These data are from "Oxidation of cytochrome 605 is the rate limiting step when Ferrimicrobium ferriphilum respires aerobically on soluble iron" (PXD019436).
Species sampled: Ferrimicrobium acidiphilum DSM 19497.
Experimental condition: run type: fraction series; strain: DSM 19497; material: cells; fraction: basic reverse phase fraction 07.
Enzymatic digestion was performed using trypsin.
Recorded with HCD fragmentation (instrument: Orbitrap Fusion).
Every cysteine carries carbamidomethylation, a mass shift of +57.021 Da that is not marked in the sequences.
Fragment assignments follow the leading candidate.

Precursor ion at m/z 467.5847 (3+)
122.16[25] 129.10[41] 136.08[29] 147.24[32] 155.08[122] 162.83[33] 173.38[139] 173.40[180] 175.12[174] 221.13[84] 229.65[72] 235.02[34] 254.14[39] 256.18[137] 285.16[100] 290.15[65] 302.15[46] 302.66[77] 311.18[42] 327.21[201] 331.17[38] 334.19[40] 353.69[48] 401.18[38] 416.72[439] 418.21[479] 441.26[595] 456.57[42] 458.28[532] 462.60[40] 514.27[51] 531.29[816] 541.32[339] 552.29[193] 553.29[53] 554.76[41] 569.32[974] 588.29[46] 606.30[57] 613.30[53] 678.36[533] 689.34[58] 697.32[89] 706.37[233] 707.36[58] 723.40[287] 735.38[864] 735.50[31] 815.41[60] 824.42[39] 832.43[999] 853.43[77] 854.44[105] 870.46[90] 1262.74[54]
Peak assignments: 155.08 = internal-PG | 175.12 = y1 | 221.13 = b4++ | 256.18 = b2 | 285.16 = b5++ | 290.15 = y2 | 327.21 = b3 | 331.17 = y5-NH3++ | 353.69 = b7-NH3++ | 401.18 = y3-NH3 | 416.72 = y7++ | 418.21 = y3 | 441.26 = b4 | 514.27 = y4-NH3 | 531.29 = y4 | 541.32 = a5 | 552.29 = b5-NH3 | 569.32 = b5 | 678.36 = y5 | 706.37 = b7-NH3 | 723.40 = b7 | 735.38 = y6 | 815.41 = y7-NH3 | 832.43 = y7 | 853.43 = b8-NH3 | 870.46 = b8
Putative IDs:
1. RVANQPGFLQDR, 0.99
Mods: none | Elemental formula: C60H97N21O18 | Theoretical neutral mass: 1399.7320 Da | Error: +0.2 ppm | Explained intensity: 79% | Cleavages seen: 10 of 11 | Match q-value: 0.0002 | Protein: 4-hydroxy-tetrahydrodipicolinate reductase (dapB, A0A0D8FWD4) | Residues: 176-187 | Protein's organism: Ferrimicrobium acidiphilum | Measured neutral mass: 1399.732 Da